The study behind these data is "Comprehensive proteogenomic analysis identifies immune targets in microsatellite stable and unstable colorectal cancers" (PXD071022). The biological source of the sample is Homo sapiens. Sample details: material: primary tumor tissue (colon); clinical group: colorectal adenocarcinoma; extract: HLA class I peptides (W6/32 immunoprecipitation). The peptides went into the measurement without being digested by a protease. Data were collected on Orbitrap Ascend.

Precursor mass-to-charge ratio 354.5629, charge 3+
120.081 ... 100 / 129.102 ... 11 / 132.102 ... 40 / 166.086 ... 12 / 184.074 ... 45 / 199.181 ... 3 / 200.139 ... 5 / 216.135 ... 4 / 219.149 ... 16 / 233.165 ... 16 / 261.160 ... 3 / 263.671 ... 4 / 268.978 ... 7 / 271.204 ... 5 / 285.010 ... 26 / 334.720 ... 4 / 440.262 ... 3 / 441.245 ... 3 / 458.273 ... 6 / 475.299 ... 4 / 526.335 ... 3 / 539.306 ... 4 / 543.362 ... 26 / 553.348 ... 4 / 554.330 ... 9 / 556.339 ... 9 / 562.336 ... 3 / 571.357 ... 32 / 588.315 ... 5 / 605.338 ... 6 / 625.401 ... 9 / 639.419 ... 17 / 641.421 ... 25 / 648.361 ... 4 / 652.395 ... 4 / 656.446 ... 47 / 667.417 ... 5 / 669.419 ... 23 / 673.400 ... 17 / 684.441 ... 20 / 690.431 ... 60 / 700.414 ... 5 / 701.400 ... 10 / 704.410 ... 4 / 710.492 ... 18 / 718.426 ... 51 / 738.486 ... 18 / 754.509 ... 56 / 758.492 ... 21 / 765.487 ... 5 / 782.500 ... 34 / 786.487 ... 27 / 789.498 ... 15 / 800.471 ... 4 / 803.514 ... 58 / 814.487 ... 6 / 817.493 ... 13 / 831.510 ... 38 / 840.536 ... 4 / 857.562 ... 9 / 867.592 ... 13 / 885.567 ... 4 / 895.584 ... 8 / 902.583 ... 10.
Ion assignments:
132.102 y1
216.135 b2
458.273 b4
571.357 b5
684.441 b6
831.510 b7
440.262 b4-H2O
441.245 b4-NH3
553.348 b5-H2O
554.330 b5-NH3
667.417 b6-NH3
814.487 b7-NH3
543.362 a5
656.446 a6
120.081 immonium F
Leading candidate: KSKNILFVI, secure
Mods: none
Chemical formula: C51H88N12O12
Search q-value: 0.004
Another precursor seems to contribute: RTRAALLLF, charge 3, m/z 354.23; its peaks: y1 166.086, b6 669.419, b7 782.500, y7 803.514, b8 895.584